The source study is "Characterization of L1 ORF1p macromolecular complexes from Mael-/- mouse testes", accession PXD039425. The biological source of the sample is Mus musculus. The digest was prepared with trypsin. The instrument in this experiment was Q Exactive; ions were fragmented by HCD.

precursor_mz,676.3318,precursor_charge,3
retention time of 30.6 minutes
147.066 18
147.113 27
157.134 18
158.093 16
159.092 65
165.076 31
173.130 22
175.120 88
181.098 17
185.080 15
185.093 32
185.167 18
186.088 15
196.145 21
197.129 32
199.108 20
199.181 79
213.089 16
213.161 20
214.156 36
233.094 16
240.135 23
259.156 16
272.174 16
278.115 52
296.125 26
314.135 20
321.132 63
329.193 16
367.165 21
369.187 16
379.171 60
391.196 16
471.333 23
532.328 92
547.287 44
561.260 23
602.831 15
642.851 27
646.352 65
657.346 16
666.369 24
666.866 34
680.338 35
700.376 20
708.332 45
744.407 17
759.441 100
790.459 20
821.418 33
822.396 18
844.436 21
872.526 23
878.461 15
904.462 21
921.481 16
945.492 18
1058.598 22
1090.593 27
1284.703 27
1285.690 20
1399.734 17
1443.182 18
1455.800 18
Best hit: DPTANEDPEWILVEKDR
Confidence: 0.99
Chemical formula: C88H135N23O32
Explained intensity: 33%
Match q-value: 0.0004
Protein match: Reticulocalbin-2 (Rcn2, Q8BP92)
Position in protein: 221-237
Organism: Mus musculus
Residues the ladder does not order: D1-P2, A4-E6, P8-E9, E14-D16
Fragment ions:
147.066 18 "?"
147.113 27 "?"
157.134 18 "?"
158.093 16 "y1-NH3"
159.092 65 "W immonium"
165.076 31 "?"
173.130 22 "?"
175.120 88 "y1"
181.098 17 "?"
185.080 15 "?"
185.093 32 "a2"
185.167 18 "?"
186.088 15 "?"
196.145 21 "?"
197.129 32 "?"
199.108 20 "?"
199.181 79 "?"
213.089 16 "b2"
213.161 20 "?"
214.156 36 "?"
233.094 16 "?"
240.135 23 "?"
259.156 16 "?"
272.174 16 "?"
278.115 52 "?"
296.125 26 "b3-H2O"
314.135 20 "b3"
321.132 63 "?"
329.193 16 "?"
367.165 21 "b4-H2O"
369.187 16 "?"
379.171 60 "?"
391.196 16 "?"
471.333 23 "?"
532.328 92 "?"
547.287 44 "y4"
561.260 23 "?"
602.831 15 "?"
642.851 27 "y10^2"
646.352 65 "y5"
657.346 16 "?"
666.369 24 "?"
666.866 34 "?"
680.338 35 "?"
700.376 20 "y11^2"
708.332 45 "?"
744.407 17 "?"
759.441 100 "y6"
790.459 20 "?"
821.418 33 "?"
822.396 18 "?"
844.436 21 "?"
872.526 23 "y7"
878.461 15 "?"
904.462 21 "?"
921.481 16 "?"
945.492 18 "?"
1058.598 22 "y8"
1090.593 27 "?"
1284.703 27 "y10"
1285.690 20 "?"
1399.734 17 "y11"
1443.182 18 "?"
1455.800 18 "?"